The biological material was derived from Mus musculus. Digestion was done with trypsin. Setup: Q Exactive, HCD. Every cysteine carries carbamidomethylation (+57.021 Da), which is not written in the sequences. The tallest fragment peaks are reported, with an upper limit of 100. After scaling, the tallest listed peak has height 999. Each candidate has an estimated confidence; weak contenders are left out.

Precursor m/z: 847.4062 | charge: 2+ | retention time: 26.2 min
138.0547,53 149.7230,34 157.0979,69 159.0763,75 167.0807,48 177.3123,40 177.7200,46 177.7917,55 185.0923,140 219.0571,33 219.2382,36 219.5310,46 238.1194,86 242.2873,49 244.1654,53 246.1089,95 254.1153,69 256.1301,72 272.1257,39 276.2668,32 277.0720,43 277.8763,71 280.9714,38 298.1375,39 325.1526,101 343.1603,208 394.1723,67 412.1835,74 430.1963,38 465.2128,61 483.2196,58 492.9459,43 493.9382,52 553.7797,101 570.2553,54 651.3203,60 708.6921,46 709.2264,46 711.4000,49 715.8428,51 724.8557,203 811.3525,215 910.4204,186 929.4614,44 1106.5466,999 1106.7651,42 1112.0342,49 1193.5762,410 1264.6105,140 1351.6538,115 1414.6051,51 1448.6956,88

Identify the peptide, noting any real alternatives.
SASPSASPVVCYQANR
Conf.: high, 99%

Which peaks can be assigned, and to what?
  1106.5466 y9
  1193.5762 y10
  811.3525 y6
  343.1603 b4
  724.8557 y13²⁺
  910.4204 y7
  1264.6105 y11
  185.0923 int. SP
  1351.6538 y12
  325.1526 b4-H2O
  553.7797 y9²⁺
  246.1089 b3
  1448.6956 y13
  238.1194 int. ASP-H2O
  159.0763 b2
  412.1835 b5-H2O
  256.1301 int. ASP
  157.0979 int. SP-CO
  254.1153 int. SPS-H2O
  651.3203 y5
  483.2196 b6-H2O
  570.2553 b7-H2O
  715.8428 y13-H2O²⁺
  167.0807 int. SP-H2O
  272.1257 int. SPS
  430.1963 b5